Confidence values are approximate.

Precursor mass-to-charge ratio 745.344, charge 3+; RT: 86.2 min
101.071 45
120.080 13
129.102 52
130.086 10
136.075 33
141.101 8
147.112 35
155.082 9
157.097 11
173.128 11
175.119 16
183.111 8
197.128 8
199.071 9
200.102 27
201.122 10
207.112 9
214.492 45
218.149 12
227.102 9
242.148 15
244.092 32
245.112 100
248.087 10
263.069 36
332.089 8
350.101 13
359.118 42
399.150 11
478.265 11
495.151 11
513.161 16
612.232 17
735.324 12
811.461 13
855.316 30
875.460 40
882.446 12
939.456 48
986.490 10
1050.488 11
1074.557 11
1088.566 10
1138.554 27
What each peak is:
147.112  y1 +K
218.149  y2 +A
478.265  y4 +M[Oxidation]L
1138.554  y11
263.069  b2 +M[Oxidation]D
350.101  b3 +S
513.161  b4 +Y
612.232  b5 +V
855.316  b7 +DQ
129.102  y1-H2O
130.086  y1-NH3
201.122  y2-NH3
1074.557  y11-CH4SO
199.071  b2-CH4SO
332.089  b3-H2O
495.151  b4-H2O
101.071  imm. Q
136.075  imm. Y
Possible peptides:
  M[Oxidation]DSYVDQLQSQGGSMIM[Oxidation]LAK | medium, 80%
  M[Oxidation]DSYVDQLQSQGGSM[Oxidation]IMLAK | very low, 10%
Same sequence; the site is what is uncertain.
Precursor neutral mass: 2233.010 Da

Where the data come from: Proteins were proteolysed with trypsin. Data acquired on Q Exactive HF.